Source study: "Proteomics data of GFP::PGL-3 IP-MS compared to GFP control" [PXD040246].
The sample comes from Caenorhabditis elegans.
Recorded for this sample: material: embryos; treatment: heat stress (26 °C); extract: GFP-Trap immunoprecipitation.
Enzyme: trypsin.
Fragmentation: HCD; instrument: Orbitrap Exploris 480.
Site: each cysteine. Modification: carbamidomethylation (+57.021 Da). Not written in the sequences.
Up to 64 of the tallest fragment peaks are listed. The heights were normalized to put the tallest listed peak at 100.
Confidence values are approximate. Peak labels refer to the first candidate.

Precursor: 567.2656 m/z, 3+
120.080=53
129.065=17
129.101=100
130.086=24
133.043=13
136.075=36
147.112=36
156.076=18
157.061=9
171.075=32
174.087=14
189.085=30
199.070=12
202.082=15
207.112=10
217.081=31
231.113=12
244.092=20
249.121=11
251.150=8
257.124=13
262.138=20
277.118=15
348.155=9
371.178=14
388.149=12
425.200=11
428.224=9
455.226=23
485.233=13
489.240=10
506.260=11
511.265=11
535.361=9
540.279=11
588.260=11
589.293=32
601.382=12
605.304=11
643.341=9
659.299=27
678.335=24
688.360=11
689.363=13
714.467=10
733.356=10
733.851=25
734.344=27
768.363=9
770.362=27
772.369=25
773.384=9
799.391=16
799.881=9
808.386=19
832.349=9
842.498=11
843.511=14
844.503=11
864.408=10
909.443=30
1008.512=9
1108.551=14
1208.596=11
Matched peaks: 147.11 y1 +K, 262.14 y2 +D, 425.20 y3 +Y, 588.26 y4 +Y, 659.30 y5 +A, 909.44 y7 +HI, 455.23 y7^2, 1008.51 y8 +V, 540.28 y9^2 +A, 1208.60 y10 +E, 678.34 y11^2 +F, 799.88 y13^2 +DQ, 217.08 b2 +TD, 129.10 y1-H2O, 130.09 y1-NH3, 733.36 y12-H2O^2, 733.85 y12-NH3^2, 199.07 b2-H2O, 189.09 a2, 348.16 internal-FEA, 120.08 immonium F, 136.08 immonium Y
Match: TDQFEAVHIAYYDK (0.90)
Modified residues: none | Theoretical neutral mass: 1698.7890 Da | Matched intensity: 48% | Cleavages seen: 12 of 13 | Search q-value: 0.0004 | Observed mass: 1698.775 Da